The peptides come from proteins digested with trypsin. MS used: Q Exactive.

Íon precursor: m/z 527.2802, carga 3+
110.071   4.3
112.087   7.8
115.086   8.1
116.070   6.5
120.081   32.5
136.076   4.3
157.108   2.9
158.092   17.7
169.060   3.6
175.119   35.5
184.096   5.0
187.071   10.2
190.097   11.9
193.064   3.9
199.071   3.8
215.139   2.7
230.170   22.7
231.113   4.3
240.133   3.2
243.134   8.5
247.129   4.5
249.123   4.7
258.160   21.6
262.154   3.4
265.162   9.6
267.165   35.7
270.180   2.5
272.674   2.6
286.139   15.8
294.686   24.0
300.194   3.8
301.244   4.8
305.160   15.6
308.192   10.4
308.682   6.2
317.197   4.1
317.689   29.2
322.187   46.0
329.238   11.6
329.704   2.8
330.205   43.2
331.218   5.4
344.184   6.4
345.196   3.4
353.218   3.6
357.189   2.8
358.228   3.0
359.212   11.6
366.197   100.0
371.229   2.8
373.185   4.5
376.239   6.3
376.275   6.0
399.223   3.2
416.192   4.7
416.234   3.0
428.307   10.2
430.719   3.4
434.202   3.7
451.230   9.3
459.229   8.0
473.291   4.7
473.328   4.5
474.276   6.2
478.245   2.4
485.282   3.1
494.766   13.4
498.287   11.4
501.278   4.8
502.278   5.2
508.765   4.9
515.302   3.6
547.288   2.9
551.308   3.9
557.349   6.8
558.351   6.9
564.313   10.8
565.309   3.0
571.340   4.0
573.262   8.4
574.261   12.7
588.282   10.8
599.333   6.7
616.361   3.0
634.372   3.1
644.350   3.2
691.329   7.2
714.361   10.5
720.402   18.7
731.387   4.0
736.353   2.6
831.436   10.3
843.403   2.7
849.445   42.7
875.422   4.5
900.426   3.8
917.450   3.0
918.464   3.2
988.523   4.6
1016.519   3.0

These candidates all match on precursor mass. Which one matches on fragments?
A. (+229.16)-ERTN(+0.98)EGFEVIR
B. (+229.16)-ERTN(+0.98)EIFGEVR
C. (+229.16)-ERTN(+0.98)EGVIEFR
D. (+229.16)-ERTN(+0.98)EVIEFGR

C, sequence (+229.16)-ERTN(+0.98)EGVIEFR.

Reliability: near certain
Peak annotations: 112.087 = imm. R-NH3; 120.081 = imm. F; 157.108 = y1-H2O; 158.092 = y1-NH3; 169.060 = int. EG-H2O; 175.119 = y1; 187.071 = int. EG; 215.139 = int. IE-CO; 230.170 = intact tag; 243.134 = int. IE; 258.160 = b2^2+; 270.180 = int. GVI; 286.139 = int. EGV; 305.160 = y2-NH3; 308.682 = b3^2+; 322.187 = y2; 331.218 = a1; 357.189 = b4-H2O^2+; 359.212 = b1; 366.197 = b4^2+; 373.185 = int. RTN(+0.98); 399.223 = int. EGVI; 430.719 = b5^2+; 434.202 = y3-NH3; 451.230 = y3; 459.229 = b6^2+; 498.287 = b2-NH3; 508.765 = b7^2+; 547.288 = y4-NH3; 564.313 = y4; 565.309 = b8^2+; 599.333 = b3-NH3; 616.361 = b3; 714.361 = b4-NH3; 720.402 = y6; 731.387 = b4; 831.436 = y7-H2O; 843.403 = b5-NH3; 849.445 = y7; 900.426 = b6-NH3; 917.450 = b6; 988.523 = a7; 1016.519 = b7